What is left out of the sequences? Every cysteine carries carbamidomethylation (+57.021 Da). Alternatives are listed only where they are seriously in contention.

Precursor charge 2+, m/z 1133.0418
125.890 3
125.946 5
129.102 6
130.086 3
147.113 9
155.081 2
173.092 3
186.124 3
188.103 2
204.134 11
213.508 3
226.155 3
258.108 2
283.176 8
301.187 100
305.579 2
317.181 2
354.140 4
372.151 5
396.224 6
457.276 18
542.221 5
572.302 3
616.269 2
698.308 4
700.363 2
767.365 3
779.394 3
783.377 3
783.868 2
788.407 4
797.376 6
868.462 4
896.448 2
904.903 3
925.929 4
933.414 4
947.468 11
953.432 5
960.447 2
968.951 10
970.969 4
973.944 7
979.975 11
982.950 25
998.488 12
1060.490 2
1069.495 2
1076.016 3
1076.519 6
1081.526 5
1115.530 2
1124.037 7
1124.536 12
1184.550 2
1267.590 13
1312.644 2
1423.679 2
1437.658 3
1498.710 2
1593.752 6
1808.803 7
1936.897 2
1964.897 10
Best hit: GGP[+15.9949]GSP[+15.9949]GPKGEKGEP[+15.9949]GGAGADGVPGK
Conf.: leaning
Not ruled out: none
Annotation: 301.187 y3, 982.950 b23++, 457.276 y5, 1267.590 b14, 1124.536 prec-NH3++, 998.488 y12, 947.468 y21++, 204.134 y2, 1964.897 b23, 147.113 y1, 283.176 y3-H2O, 1808.803 b21, 1124.037 prec-H2O++, 973.944 b23-H2O++, 129.102 y1-H2O, 1076.519 y24++ isotope, 396.224 internal P[+15.9949]GPK, 542.221 b7, 372.151 b5, 1081.526 b12, 953.432 b11, 933.414 b22++, 354.140 b5-H2O, 186.124 y2-H2O, 1076.016 y24++, 226.155 internal PK, 130.086 y1-NH3, 904.903 b21++, 767.365 b9, 572.302 y6, 1437.658 b16, 1498.710 y17, 1423.679 y16-H2O, 700.363 y8, 1936.897 a23, 1184.550 y14, 155.081 internal GP, 1312.644 y15, 258.108 internal P[+15.9949]GS

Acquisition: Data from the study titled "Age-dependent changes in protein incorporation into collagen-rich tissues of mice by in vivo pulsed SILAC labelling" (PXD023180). The sample was sourced from Mus musculus. Conditions of this sample: treatment: pulsed SILAC heavy lysine diet. Enzyme: trypsin. Peptides were fragmented with HCD.